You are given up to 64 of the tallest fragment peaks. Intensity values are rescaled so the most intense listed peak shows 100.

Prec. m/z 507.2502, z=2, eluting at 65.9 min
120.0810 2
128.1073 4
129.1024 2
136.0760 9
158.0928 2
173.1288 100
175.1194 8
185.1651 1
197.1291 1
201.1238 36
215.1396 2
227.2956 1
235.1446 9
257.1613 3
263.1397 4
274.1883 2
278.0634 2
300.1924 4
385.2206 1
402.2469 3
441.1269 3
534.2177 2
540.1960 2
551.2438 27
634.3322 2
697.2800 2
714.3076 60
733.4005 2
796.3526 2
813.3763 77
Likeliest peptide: SIVYC(mmts)QVR (0.99)
Elemental formula: C43H72N12O12S2
Theoretical neutral mass: 1012.4834 Da
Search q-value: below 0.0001
Stretches of unproven order: S1-I2
Annotated peaks:
y_1 +R: 175.1194
y_2 +V: 274.1883
y_3 +Q: 402.2469
y_4 +C(mmts): 551.2438
y_5 +Y: 714.3076
y_6 +V: 813.3763
b_2 +SI: 201.1238
b_3 +V: 300.1924
y_1-NH3: 158.0928
y_2-NH3: 257.1613
y_3-NH3: 385.2206
y_4-NH3: 534.2177
y_5-NH3: 697.2800
y_6-NH3: 796.3526
a_2: 173.1288
int VY-CO: 235.1446
int VY: 263.1397
int C(mmts)Q: 278.0634
int YC(mmts)Q: 441.1269
int VYC(mmts)Q: 540.1960
imm. Y: 136.0760

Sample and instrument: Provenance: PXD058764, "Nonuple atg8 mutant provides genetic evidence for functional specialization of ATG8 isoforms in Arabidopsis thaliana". The sample was prepared from Arabidopsis thaliana. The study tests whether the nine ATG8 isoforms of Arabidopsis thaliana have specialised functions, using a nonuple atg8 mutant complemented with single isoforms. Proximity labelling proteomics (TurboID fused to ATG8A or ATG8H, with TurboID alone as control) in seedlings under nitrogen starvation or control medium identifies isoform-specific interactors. Experimental condition: strain: Col-0; material: seedlings, 7-day-old; extract: streptavidin pull-down of biotinylated proteins, on-bead trypsin digest. Digestion of the proteins employed trypsin. The peptide ions were fragmented by HCD; the mass spectrometer was Orbitrap Exploris 480.